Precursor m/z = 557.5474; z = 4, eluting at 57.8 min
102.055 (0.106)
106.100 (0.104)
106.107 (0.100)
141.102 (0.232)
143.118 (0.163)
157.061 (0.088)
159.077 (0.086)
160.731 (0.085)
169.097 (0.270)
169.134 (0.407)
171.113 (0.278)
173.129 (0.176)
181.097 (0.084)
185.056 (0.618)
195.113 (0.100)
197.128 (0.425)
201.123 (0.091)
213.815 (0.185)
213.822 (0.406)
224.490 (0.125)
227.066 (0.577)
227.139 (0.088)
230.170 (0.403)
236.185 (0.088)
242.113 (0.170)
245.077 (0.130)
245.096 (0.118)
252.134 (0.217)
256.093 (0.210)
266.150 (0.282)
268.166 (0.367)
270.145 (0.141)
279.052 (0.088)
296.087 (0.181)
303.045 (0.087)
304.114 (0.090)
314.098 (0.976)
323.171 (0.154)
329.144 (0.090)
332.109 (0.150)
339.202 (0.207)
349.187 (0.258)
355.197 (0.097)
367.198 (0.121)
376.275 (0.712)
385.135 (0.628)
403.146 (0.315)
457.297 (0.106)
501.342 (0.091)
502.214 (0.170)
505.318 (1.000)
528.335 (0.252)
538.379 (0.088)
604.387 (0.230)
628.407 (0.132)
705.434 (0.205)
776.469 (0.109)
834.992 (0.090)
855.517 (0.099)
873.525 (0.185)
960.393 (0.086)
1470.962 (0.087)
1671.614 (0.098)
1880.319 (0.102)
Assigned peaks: 102.055 is a1; 227.066 is b2-H2O; 230.170 is whole tag; 245.077 is b2; 252.134 is internal-PAT-H2O; 266.150 is internal-APP; 268.166 is internal-PVA; 270.145 is internal-PAT; 304.114 is a3; 314.098 is b3-H2O; 332.109 is b3; 339.202 is internal-PVAA; 355.197 is internal-ASPV; 367.198 is internal-PPAT; 376.275 is y1; 385.135 is b4-H2O; 403.146 is b4; 502.214 is b5; 505.318 is y2; 604.387 is y3; 705.434 is y4; 776.469 is y5; 855.517 is y6-H2O; 873.525 is y6
ID: (ac)-SDSAVATSASPVAAPPATVEK(tmt) [99%]
Modified residues: acetylation on the N-terminus and a TMT 6/10/11-plex tag on K21
Elemental formula: C93[13C]4H160N23[15N]O35
Calculated mass: 2226.1582 Da
Precursor mass error: +1.0 ppm
Intensity explained: 53%
Bonds covered: 10 of 20
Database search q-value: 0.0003
Order not shown by the fragments: S1-D2, A6-P15

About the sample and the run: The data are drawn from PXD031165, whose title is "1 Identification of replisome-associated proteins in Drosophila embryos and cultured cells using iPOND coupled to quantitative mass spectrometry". The sample originates from Drosophila melanogaster. Recorded for this sample: material: whole embryos; time: 3-5 h after egg laying (post-MZT); extract: iPOND streptavidin pull-down of EdU-labelled nascent chromatin; multiplexed conditions: EdU pulse and thymidine chase replicates. Digested with trypsin. Peptides were fragmented with HCD.